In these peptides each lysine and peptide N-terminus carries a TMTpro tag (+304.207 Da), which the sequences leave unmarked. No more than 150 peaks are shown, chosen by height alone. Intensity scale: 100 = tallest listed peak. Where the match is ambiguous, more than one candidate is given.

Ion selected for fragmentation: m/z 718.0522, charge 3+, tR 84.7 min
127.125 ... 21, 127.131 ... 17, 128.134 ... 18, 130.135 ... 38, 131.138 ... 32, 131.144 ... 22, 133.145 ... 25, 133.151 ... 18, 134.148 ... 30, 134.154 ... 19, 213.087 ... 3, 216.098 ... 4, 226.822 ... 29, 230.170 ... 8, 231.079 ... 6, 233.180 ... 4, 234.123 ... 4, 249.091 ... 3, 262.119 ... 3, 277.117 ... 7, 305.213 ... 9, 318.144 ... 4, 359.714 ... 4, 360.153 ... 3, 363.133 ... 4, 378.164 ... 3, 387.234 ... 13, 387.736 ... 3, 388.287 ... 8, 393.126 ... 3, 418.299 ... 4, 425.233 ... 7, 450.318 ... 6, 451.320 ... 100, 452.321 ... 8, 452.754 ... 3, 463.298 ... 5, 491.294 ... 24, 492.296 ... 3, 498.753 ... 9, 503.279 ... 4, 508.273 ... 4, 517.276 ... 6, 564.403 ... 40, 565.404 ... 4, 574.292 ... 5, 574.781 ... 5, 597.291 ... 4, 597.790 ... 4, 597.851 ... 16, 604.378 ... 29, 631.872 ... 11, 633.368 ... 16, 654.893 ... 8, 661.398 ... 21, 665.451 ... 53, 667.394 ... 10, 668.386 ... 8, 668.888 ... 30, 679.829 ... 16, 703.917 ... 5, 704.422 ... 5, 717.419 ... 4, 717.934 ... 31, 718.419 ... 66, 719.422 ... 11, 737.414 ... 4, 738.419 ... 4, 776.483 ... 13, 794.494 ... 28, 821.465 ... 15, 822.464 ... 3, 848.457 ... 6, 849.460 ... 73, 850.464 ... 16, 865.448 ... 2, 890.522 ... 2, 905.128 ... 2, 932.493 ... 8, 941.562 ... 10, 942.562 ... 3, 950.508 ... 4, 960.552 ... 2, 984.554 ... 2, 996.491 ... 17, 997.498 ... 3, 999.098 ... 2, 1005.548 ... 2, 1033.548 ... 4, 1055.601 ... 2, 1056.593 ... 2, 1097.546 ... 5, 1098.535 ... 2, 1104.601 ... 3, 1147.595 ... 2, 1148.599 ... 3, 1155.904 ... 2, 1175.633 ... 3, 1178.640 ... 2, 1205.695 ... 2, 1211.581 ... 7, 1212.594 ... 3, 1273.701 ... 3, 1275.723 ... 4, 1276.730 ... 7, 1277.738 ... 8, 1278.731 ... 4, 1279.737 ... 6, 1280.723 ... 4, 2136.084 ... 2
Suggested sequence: WLGGMM[Oxidation]TNFETIK (98%)
Chemical formula: C85[13C]14H156N18[15N]4O26S2
Protein match: Small ribosomal subunit protein uS2 (rpsB, Q6MGY6)
Location: 96-108
Matched peaks:
451.320  y1
564.403  y2
665.451  y3
794.494  y4
941.562  y5
1055.601  y6
491.294  b1
604.378  b2
661.398  b3
849.460  b5
996.491  b6
1097.546  b7
1211.581  b8
776.483  y4-H2O
932.493  b6-CH4SO
1033.548  b7-CH4SO
1147.595  b8-CH4SO
463.298  a1
821.465  a5
216.098  internal TN
231.079  internal M[Oxidation]T-H2O
234.123  internal NF-CO
249.091  internal M[Oxidation]T
262.119  internal NF
277.117  internal FE
360.153  internal FET-H2O
363.133  internal M[Oxidation]TN
378.164  internal FET
393.126  internal GGMM[Oxidation]
305.213  tag ion
127.125  reporter
127.131  reporter
128.134  reporter
130.135  reporter
131.138  reporter
131.144  reporter
133.145  reporter
133.151  reporter
134.148  reporter
134.154  reporter
452.321  y1+i
492.296  b1+i
565.404  y2+i
822.464  a5+i
850.464  b5+i
942.562  y5+i
997.498  b6+i
1148.599  b8-CH4SO+i
1212.594  b8+i

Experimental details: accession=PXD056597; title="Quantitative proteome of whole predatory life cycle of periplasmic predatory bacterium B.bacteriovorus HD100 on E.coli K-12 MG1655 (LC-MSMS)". Organism: Bdellovibrio bacteriovorus HD100. Recorded for this sample: strain: HD100 and K-12 MG1655; material: cell pellet; genotype: wild type; medium: Ca/HEPES buffer. The peptides come from proteins digested with trypsin. The spectra were recorded on Orbitrap Fusion Lumos.